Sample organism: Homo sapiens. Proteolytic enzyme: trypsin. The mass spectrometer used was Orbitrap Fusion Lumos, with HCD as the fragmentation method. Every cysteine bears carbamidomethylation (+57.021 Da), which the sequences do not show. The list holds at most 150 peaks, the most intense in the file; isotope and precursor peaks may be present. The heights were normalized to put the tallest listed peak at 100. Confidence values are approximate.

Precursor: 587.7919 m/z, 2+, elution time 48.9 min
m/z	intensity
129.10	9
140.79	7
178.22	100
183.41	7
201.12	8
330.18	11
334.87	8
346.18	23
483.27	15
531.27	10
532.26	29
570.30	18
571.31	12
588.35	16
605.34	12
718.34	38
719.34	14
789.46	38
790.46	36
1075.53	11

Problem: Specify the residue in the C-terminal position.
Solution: Arginine [R].

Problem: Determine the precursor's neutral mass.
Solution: Neutral mass: 1173.569 Da; formula: (m/z − 1.00728) × 2.

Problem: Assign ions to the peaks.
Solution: y3 +GNR 346.18, y4 +W 532.26, y5 +W 718.34, y7 +DK(gg) 1075.53, y5 isotope 719.34

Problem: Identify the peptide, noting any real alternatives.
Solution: {"VDK(gg)WWGNR": "99%"}